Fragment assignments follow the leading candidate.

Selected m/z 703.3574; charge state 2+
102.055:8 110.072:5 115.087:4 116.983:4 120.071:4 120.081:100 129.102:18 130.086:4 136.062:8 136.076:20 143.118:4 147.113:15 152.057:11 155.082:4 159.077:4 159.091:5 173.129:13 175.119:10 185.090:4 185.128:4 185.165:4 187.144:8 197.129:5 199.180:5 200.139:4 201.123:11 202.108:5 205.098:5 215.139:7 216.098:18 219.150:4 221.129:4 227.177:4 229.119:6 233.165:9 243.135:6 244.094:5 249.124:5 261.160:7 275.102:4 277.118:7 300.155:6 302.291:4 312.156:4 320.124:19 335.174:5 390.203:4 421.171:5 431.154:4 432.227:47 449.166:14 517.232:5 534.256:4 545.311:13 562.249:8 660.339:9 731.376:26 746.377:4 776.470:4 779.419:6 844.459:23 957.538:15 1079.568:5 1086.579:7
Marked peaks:
| m/z | ion |
|---|---|
| 147.113 | y1+ |
| 335.174 | y3+ |
| 432.227 | y4+ |
| 545.311 | y5+ |
| 660.339 | y6+ |
| 731.376 | y7+ |
| 844.459 | y8+ |
| 957.538 | y9+ |
| 1086.579 | y10+ |
| 320.124 | b3+ |
| 449.166 | b4+ |
| 562.249 | b5+ |
| 746.377 | b7+ |
| 129.102 | y1-H2O+ |
| 130.086 | y1-NH3+ |
| 431.154 | b4-H2O+ |
| 421.171 | a4+ |
| 534.256 | a5+ |
| 155.082 | int. PG |
| 185.128 | int. IA |
| 199.180 | int. LI-CO |
| 201.123 | int. DL-CO |
| 205.098 | int. GF |
| 215.139 | int. EL-CO |
| 227.177 | int. LI |
| 229.119 | int. DL |
| 243.135 | int. EL |
| 249.124 | int. FE-CO |
| 277.118 | int. FE |
| 300.155 | int. IAD |
| 390.203 | int. FEL |
| 102.055 | immonium E |
| 120.081 | immonium F |
ID: DGFELIADLPGMK - 99%
PTMs: none
Theoretical neutral mass: 1404.6959 Da
Error: +3.1 ppm
Intensity explained: 68%
Cleavages seen: 9 of 12
Neutral mass: 1404.700 Da

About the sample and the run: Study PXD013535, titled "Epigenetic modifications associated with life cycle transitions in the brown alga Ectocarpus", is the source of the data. Species sampled: Ectocarpus siliculosus. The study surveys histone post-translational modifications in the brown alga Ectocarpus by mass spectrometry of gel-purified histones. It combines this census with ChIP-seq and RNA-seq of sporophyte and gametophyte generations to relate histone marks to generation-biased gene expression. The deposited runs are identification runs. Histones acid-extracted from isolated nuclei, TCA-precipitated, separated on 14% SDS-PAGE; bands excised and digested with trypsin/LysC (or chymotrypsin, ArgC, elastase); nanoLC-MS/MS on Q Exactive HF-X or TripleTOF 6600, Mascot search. Conditions of this sample: strain: Ec32; material: histones from isolated nuclei; extract: acid-extracted histones, SDS-PAGE gel band, protease digest. The digestion used trypsin. Spectra were acquired by HCD fragmentation; the instrument was Q Exactive HF-X.